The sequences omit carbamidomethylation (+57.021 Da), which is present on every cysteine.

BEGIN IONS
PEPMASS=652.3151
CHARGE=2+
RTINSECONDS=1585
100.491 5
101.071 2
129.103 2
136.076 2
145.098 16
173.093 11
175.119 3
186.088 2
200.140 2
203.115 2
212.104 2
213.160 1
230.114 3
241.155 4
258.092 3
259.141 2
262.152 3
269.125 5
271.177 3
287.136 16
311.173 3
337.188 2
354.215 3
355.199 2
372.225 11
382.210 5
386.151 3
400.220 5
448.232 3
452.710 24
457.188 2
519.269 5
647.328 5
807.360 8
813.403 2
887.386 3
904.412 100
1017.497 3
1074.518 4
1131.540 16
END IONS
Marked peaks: 904.412 (y7) | 452.710 (y7 2+) | 145.098 (a2) | 287.136 (b4) | 1131.540 (y10) | 173.093 (b2) | 372.225 (a5) | 807.360 (y6) | 269.125 (b4-H2O) | 382.210 (b5-H2O) | 400.220 (b5) | 647.328 (y5) | 519.269 (y4) | 1074.518 (y9) | 262.152 (y2) | 887.386 (y7-NH3) | 448.232 (y3) | 175.119 (y1) | 258.092 (int PC) | 1017.497 (y8) | 386.151 (int PCQ) | 230.114 (b3) | 101.071 (imm. Q) | 457.188 (int PCQA) | 212.104 (b3-H2O) | 186.088 (int AGG) | 259.141 (a4)
Candidate: TAGGLPCQAWSR
Probability: 99%
Other contenders: none
Mods: only the fixed ones
Molecular formula: C55H86N18O17S
Calculated monoisotopic mass: 1302.6139 Da
Source protein: Hepatocyte growth factor-like protein (Mst1, P26928)

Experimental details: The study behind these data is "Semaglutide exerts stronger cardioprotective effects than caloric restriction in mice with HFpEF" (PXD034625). Sample from Mus musculus. The sample: material: blood plasma. Enzyme used for proteolysis: trypsin. These are HCD spectra.